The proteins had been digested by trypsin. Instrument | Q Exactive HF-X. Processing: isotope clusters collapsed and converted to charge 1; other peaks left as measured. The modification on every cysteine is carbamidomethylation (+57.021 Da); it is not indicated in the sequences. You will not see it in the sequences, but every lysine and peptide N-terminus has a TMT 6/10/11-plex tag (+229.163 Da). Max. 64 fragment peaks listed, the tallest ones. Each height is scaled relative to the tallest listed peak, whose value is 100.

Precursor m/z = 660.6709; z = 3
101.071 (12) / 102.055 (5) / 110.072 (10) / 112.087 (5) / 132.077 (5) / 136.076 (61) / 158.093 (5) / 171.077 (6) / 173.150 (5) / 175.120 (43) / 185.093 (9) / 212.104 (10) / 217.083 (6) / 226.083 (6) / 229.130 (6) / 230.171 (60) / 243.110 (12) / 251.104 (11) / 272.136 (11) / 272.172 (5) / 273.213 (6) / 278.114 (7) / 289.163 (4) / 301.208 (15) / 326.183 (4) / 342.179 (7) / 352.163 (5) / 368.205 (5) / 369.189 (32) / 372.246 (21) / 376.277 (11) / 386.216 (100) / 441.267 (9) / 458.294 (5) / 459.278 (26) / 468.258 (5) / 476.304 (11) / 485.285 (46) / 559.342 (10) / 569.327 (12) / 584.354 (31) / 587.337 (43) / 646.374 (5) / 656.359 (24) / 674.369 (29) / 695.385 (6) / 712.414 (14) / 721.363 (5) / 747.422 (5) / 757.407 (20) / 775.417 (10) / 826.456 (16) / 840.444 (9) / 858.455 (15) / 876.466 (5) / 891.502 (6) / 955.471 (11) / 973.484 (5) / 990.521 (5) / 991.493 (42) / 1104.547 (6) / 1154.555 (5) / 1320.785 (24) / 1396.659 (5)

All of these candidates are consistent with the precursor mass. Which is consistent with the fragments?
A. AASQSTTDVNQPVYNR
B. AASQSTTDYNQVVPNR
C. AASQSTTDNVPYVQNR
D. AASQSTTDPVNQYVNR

Chosen: B (AASQSTTDYNQVVPNR). b and y ions matched: 11 for A, 18 for B, 11 for C and 11 for D.

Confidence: 0.99
Fragment annotation:
386.216: y3
136.076: immonium Y
230.171: intact tag
485.285: y4
175.120: y1
587.337: b4
991.493: b8
369.189: y3-NH3
584.354: y5
674.369: b5
459.278: b3
656.359: b5-H2O
372.246: b2
757.407: b6-H2O
826.456: y7
858.455: b7-H2O
301.208: b1
712.414: y6
569.327: b4-H2O
243.110: NQ internal
101.071: immonium Q
272.136: y2-NH3
212.104: PN internal
775.417: b6
559.342: a4
441.267: b3-H2O
278.114: YN internal
342.179: NQV internal
695.385: y6-NH3
217.083: TD internal
273.213: a1
1104.547: y9
368.205: y3-H2O
158.093: y1-NH3
646.374: a5
112.087: immonium R-NH3
876.466: b7
1396.659: b11
1154.555: b9
468.258: y4-NH3
747.422: a6
973.484: b8-H2O
289.163: y2